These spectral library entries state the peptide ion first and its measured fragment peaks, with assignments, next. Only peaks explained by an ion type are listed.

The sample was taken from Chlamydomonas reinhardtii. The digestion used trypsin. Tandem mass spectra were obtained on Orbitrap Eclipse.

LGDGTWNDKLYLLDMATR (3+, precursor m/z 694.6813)
159.092 | 1380 (W immonium)
171.113 | 2172 (b2)
249.160 | 874 (LY-CO internal)
276.167 | 680 (y2)
277.155 | 942 (LY internal)
286.140 | 1555 (b3)
347.203 | 1573 (y3)
426.199 | 820 (b5-H2O)
478.244 | 5239 (y4)
550.773 | 696 (b10 2+)
593.271 | 9251 (y5)
612.344 | 942 (y10 2+)
632.303 | 1106 (b11 2+)
632.805 | 1284 (b11 2+ M+1)
688.678 | 1284 (parent-H2O 3+)
688.845 | 1005 (b12 2+)
689.012 | 1964 (parent-NH3 3+)
706.355 | 9999 (y6)
745.388 | 1012 (b13 2+)
819.438 | 6467 (y7)
819.918 | 3076 (y13 2+)
859.359 | 809 (b8)
898.953 | 1255 (y15 2+)
899.455 | 2425 (y15 2+ M+1)
956.467 | 1845 (y16 2+)
956.968 | 4125 (y16 2+ M+1)
982.502 | 4952 (y8)
984.977 | 6490 (y17 2+)
987.452 | 1066 (b9)
1095.583 | 1746 (y9)
1100.539 | 1358 (b10)
1263.600 | 1199 (b11)
1264.601 | 1202 (b11 M+1)
1376.683 | 984 (b12)
Estimated probability: 0.99

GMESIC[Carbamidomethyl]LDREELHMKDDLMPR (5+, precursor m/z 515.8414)
161.074 | 9999 (a2)
189.069 | 4048 (b2)
255.145 | 1125 (y2-NH3)
272.172 | 5095 (y2)
403.212 | 2726 (y3)
437.728 | 1068 (y7 2+)
503.246 | 817 (y8 2+)
557.276 | 1026 (y13 3+)
557.610 | 1158 (y13 3+ M+1)
571.776 | 1801 (y9 2+)
628.318 | 1055 (y10 2+)
633.315 | 2259 (y15 3+)
686.657 | 6155 (y16 3+)
724.354 | 1353 (y17 3+)
746.350 | 2314 (y6)
757.358 | 846 (y12 2+)
874.445 | 3764 (y7)
1005.491 | 1022 (y8)
1006.495 | 1286 (y8 M+1)
Estimated probability: 0.99

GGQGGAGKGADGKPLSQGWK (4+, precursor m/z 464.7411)
159.091 | 562 (W immonium)
186.087 | 903 (GQ internal)
186.123 | 2343 (GK internal)
215.113 | 662 (a3)
243.108 | 1513 (b3)
300.130 | 525 (b4)
390.213 | 689 (y3)
408.224 | 3659 (y7 2+)
436.230 | 487 (y18 4+)
436.480 | 922 (y18 4+ M+1)
436.731 | 701 (y18 4+ M+2)
460.237 | 1737 (parent-H2O 4+)
460.486 | 2655 (parent-NH3 4+)
476.924 | 1268 (y14 3+)
477.259 | 1345 (y14 3+ M+1)
500.603 | 779 (y15 3+)
500.782 | 1498 (y9 2+)
518.271 | 291 (y4)
519.610 | 1502 (y16 3+)
519.945 | 2052 (y16 3+ M+1)
538.618 | 9999 (y17 3+)
558.295 | 824 (y10 2+)
581.304 | 924 (y18 3+)
605.304 | 2036 (y5)
622.325 | 1068 (y12 2+)
718.387 | 1116 (y6)
815.440 | 6729 (y7)
Estimated probability: 0.99